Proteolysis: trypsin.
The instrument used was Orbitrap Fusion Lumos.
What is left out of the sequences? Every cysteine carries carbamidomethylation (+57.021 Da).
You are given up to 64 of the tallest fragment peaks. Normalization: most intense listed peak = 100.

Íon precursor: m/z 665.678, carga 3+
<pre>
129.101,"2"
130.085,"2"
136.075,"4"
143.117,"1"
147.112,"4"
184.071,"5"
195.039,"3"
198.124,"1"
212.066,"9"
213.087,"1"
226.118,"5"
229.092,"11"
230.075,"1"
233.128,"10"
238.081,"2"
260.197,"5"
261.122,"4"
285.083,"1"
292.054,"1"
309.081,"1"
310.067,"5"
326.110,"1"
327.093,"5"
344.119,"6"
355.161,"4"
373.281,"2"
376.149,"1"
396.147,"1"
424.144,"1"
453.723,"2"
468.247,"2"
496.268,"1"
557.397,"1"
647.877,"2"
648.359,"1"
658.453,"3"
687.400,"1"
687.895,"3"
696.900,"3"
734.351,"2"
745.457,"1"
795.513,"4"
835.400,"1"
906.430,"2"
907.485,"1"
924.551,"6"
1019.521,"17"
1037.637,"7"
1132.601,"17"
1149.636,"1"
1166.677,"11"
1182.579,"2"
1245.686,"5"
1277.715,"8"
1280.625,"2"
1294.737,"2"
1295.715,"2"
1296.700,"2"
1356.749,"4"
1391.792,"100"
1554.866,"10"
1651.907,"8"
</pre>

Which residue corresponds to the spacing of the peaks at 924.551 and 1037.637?
Gap of 113.086 observed, consistent with residue mass 113.084 for leucine or isoleucine (L/I).

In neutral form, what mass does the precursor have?
1994.012 Da; that is (m/z − 1.00728) times 3.

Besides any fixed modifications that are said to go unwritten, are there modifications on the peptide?
No.

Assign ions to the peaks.
129.101 = y1-H2O, 130.085 = y1-NH3, 136.075 = imm Y, 147.112 = y1, 198.124 = internal PQ-CO, 212.066 = b2-NH3, 213.087 = internal DP, 226.118 = internal PQ, 229.092 = b2, 230.075 = internal ND, 233.128 = internal PY-CO, 260.197 = y2, 261.122 = internal PY, 326.110 = b3-H2O, 327.093 = b3-NH3, 344.119 = b3, 355.161 = internal PQE, 373.281 = y3, 376.149 = internal DPY, 424.144 = b4-NH3, 468.247 = internal PQEL, 557.397 = y5, 647.877 = y11^2, 658.453 = y6, 687.400 = y12-H2O^2, 687.895 = y12-NH3^2, 734.351 = internal PQELEH, 795.513 = y7, 924.551 = y8, 1037.637 = y9, 1149.636 = y10-NH3, 1166.677 = y10, 1277.715 = y11-NH3, 1294.737 = y11, 1391.792 = y12, 1554.866 = y13, 1651.907 = y14

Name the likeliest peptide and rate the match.
NNDPYPQELEHTALLIK (99%)